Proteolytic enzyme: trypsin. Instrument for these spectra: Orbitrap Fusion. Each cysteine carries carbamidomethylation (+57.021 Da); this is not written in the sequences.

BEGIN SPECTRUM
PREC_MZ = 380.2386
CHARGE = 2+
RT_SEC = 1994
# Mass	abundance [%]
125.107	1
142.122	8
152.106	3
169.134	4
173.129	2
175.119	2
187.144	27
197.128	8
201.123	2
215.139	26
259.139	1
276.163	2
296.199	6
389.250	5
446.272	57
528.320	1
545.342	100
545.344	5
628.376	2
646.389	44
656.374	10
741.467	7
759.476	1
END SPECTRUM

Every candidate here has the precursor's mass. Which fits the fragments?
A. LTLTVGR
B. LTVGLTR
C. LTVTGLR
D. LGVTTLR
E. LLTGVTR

Best fit: B

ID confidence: 0.99
Assignments: TV-CO internal = 173.129 | y1 = 175.119 | a2 = 187.144 | b2-H2O = 197.128 | TV internal = 201.123 | b2 = 215.139 | y2-NH3 = 259.139 | y2 = 276.163 | b3-H2O = 296.199 | y3 = 389.250 | y4 = 446.272 | y5-NH3 = 528.320 | y5 = 545.342 | y6-H2O = 628.376 | y6 = 646.389 | prec = 759.476